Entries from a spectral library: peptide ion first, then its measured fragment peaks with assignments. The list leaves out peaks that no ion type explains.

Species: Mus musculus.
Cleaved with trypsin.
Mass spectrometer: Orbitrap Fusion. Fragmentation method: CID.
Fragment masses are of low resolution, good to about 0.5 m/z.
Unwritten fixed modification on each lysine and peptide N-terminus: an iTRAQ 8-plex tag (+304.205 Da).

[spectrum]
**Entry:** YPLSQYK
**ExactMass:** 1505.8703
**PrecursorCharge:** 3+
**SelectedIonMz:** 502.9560
307.78 <17> = y2^2,
383.23 <15> = b4^2,
415.31 <51> = y4^2,
447.32 <17> = b5^2,
451.37 <100> = y1,
468.32 <59> = b1,
469.28 <15> = b1+i,
497.03 <12> = parent-H2O^3,
520.37 <31> = y6^2,
528.85 <71> = b6^2,
614.43 <63> = y2,
615.40 <16> = y2+i,
678.47 <45> = b3,
679.41 <17> = b3+i,
742.51 <9> = y3,
765.48 <15> = b4,
829.49 <15> = y4,
830.48 <9> = y4+i,
893.57 <23> = b5,
894.54 <8> = b5+i
Reliability: 90%

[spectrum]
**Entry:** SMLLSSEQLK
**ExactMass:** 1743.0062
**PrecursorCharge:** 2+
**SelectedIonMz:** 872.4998
451.32 <92> = y1,
564.45 <37> = y2,
636.37 <64> = b3,
692.51 <36> = y3,
749.49 <100> = b4,
750.43 <51> = b4+i,
836.46 <55> = b5,
863.53 <92> = parent-H2O^2,
908.60 <33> = y5,
995.61 <72> = y6,
996.56 <27> = y6+i,
1052.54 <37> = b7,
1108.72 <67> = y7,
1109.75 <31> = y7+i,
1180.67 <39> = b8,
1293.70 <51> = b9,
1294.71 <38> = b9+i
Reliability: 98%

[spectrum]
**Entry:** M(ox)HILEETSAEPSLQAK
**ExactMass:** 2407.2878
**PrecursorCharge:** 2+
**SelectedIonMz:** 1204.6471
589.40 <12> = b2,
702.41 <12> = b3,
797.46 <32> = b4-H2O,
944.48 <17> = b5,
947.60 <100> = y6,
948.65 <24> = y6+i,
1073.53 <29> = b6,
1076.64 <29> = y7,
1147.67 <28> = y8,
1148.66 <15> = y8+i,
1234.78 <23> = y9,
1235.65 <15> = y9+i,
1335.78 <30> = y10,
1461.81 <49> = b10,
1462.84 <54> = b10+i,
1464.87 <21> = y11,
1593.91 <13> = y12,
1958.05 <16> = b15,
1958.97 <13> = b15+i
Reliability: 95%